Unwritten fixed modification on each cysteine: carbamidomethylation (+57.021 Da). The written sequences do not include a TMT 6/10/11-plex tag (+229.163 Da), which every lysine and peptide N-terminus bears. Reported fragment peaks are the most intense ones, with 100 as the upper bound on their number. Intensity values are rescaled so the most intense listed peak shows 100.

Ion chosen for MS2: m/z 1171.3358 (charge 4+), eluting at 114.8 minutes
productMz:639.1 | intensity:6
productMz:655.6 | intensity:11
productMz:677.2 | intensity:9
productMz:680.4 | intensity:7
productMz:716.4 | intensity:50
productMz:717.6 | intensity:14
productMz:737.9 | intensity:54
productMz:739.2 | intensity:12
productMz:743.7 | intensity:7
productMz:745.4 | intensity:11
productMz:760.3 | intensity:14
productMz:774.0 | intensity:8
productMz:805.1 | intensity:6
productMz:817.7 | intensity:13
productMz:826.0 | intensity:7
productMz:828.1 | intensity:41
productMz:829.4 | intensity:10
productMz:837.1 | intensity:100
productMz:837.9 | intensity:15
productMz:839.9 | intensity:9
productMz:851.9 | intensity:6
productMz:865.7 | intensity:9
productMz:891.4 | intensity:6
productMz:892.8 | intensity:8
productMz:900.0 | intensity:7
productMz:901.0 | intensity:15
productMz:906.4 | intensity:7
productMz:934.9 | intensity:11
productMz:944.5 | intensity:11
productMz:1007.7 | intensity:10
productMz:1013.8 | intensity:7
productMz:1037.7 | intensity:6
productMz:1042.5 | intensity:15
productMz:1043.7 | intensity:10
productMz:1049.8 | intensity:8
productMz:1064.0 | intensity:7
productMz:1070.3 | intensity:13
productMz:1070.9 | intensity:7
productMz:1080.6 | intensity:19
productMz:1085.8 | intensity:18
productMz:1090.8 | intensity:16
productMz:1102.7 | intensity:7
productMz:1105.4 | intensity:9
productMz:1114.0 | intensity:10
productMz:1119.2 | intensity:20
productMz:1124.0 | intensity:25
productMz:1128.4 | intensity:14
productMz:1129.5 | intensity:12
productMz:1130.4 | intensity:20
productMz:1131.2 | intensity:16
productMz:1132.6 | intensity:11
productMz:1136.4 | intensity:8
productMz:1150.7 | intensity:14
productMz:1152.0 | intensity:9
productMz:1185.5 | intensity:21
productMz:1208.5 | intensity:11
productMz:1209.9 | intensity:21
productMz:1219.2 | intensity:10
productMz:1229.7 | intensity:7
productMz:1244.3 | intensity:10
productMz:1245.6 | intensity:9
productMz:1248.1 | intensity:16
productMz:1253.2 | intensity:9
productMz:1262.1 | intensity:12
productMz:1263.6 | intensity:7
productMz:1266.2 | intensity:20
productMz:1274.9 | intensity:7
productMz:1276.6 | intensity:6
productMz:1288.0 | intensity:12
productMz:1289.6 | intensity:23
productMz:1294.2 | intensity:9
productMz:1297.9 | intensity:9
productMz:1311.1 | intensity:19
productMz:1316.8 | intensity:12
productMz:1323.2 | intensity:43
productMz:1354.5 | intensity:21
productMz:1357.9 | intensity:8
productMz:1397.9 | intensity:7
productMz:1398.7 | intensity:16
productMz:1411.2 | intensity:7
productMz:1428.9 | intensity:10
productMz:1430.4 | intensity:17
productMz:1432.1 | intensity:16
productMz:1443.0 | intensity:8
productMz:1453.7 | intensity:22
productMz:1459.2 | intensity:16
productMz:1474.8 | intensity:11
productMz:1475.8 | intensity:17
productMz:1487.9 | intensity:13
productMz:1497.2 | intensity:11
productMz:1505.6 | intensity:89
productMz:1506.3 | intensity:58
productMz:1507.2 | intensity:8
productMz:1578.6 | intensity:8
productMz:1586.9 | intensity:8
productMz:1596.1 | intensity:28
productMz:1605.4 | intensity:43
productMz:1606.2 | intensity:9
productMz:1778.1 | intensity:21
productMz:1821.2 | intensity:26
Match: IHLLPDLLQQSHSSSTSSTSSSPSSSQPTPTM[Oxidation]SPQTPQDK via the M+1 peak
How sure: 40%
Lower-ranked matches: IHLLPDLLQQSHSSSTSSTSSSPSSSQ[Deamidated]PTPTM[Oxidation]SPQTPQDK [30%]
A deamidated peptide is hard to tell from a heavier isotope of the unmodified one.
Marked peaks for the leading candidate:
639.1,y9(2+)
716.4,y4
737.9,y11(2+)
837.1,y13(2+)
900.0,b14(2+)
901.0,y14(2+)
944.5,y15(2+)
1037.7,b17(2+)
1042.5,y7
1262.1,b22(2+)
1276.6,y9
1354.5,b24(2+)
1398.7,y25(2+)
1474.8,y11
1487.9,b11
1505.6,b27(2+)

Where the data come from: Sample source (organism): Homo sapiens. Protein cleavage by trypsin. Measured on Orbitrap Fusion (CID). Expect fragment mass errors of up to 0.5 m/z.